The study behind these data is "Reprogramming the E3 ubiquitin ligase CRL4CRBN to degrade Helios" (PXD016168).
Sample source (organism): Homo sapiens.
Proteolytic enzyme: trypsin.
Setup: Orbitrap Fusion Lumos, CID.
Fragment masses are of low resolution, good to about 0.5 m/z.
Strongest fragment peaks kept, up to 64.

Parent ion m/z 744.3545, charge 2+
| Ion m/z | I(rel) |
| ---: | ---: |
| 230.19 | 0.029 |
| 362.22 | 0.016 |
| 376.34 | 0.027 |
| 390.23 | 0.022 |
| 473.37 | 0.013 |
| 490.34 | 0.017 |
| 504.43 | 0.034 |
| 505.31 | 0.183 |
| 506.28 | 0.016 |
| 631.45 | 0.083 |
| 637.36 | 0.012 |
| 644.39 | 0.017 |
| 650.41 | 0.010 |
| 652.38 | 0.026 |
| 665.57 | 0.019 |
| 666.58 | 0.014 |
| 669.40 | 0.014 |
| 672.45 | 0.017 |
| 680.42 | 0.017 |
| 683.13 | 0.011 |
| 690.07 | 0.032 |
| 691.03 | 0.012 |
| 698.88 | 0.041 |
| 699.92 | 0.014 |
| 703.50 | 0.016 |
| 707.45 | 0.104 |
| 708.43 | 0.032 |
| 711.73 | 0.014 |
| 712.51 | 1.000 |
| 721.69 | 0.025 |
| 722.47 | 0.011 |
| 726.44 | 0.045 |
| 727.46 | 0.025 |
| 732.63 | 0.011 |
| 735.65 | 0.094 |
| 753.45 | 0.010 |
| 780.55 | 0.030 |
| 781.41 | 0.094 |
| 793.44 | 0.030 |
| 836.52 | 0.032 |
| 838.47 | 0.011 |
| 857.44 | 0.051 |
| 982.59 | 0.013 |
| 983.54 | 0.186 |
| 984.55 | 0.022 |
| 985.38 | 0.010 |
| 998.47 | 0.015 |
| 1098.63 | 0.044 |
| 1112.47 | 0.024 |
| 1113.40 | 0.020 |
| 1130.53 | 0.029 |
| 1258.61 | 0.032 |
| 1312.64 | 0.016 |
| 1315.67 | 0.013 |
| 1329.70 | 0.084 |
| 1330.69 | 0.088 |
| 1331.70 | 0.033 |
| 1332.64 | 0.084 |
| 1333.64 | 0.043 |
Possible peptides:
1. [TMT6plex]-C[Carbamidomethyl]DFEGC[Carbamidomethyl]NK[TMT6plex], probability 99%
PTMs: a TMT 6/10/11-plex tag on the N-terminus, carbamidomethylation on C1, carbamidomethylation on C6 and a TMT 6/10/11-plex tag on K8; Elemental formula: C56[13C]8H100N14[15N]2O20S2; Calculated monoisotopic mass: 1486.6950 Da; Bond coverage: 7 of 7; Protein: Krueppel-like factor 12 (KLF12, Q9Y4X4); Protein's organism: Homo sapiens; Observed mass: 1486.694 Da
Annotated peaks:
376.34 y1
390.23 b1
490.34 y2
505.31 b2
506.28 b2 13C
650.41 y3
652.38 b3
707.45 y4
708.43 y4 13C
735.65 parent-H2O 2+
781.41 b4
836.52 y5
838.47 b5
983.54 y6
984.55 y6 13C
998.47 b6
1098.63 y7
1112.47 b7
1113.40 b7 13C